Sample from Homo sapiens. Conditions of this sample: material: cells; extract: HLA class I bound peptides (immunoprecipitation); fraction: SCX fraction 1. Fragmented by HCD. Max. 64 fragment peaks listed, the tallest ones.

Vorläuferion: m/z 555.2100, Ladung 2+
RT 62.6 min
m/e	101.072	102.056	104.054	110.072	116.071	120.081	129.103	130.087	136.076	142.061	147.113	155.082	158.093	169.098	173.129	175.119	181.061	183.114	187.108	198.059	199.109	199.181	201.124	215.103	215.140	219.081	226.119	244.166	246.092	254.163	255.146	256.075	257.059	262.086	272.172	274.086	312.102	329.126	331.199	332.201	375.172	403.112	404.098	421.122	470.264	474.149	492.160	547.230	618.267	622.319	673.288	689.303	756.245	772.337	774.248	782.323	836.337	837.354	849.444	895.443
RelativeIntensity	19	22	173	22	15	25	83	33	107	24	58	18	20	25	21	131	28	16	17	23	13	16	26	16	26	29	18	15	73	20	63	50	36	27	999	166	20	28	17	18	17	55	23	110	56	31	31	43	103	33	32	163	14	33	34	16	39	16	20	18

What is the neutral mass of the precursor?
A neutral mass of 1108.405 Da follows from (m/z − 1.00728) × 2.

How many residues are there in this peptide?
9 residues.

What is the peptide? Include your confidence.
{"(+43.01)-N(+0.98)MMAAC(+57.02)DPR": "very strong"}

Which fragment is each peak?
104.054,immonium M
158.093,y1-NH3
175.119,y1
254.163,y2-H2O
255.146,y2-NH3
262.086,a2
272.172,y2
403.112,b3-H2O
404.098,b3-NH3
421.122,b3
474.149,b4-H2O
492.160,b4
547.230,y4
618.267,y5
689.303,y6

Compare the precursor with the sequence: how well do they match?
theoretical_mz=555.2123; error=-4.1 ppm.